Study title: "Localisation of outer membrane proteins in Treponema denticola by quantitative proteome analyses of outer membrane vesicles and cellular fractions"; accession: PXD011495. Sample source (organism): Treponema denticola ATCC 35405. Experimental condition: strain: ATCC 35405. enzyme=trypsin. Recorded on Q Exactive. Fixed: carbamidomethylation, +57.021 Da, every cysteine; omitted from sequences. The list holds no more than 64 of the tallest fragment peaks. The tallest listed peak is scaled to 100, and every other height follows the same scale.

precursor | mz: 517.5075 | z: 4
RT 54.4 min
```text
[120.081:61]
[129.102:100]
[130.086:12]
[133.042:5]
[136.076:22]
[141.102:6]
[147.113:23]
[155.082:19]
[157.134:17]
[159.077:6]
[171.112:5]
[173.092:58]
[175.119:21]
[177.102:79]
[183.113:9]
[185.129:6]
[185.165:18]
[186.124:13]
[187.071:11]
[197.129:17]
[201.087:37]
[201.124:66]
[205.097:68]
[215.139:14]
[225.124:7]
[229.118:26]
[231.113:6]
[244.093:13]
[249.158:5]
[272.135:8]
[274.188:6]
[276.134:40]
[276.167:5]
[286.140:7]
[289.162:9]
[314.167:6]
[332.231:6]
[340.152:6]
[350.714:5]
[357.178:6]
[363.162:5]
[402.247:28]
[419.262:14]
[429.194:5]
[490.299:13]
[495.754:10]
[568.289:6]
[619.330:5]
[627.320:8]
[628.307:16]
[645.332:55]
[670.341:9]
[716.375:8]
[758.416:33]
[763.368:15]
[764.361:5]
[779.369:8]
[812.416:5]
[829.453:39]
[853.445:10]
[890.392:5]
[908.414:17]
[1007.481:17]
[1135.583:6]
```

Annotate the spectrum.
147.113	y1
332.231	y3
419.262	y4
490.299	y5
619.330	y6
779.369	y7
908.414	y8
1007.481	y9
1135.583	y10
568.289	y10^2
670.341	y12^2
763.368	y14^2
201.087	b2
314.167	b3
429.194	b4
129.102	y1-18
130.086	y1-17
890.392	y8-18
173.092	a2
244.093	int(GEG)
286.140	int(DLG)
357.178	int(LGEG)
120.081	imm. F
133.042	imm. C(cam)

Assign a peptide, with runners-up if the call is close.
AEIDLGEGFKVECEASGKK [firm]

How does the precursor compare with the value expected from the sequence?
Calculated m/z: 517.5070; error: +0.9 ppm.

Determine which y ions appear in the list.
y1, y3, y4, y5, y6, y7, y8, y9, y10, y12 and y14.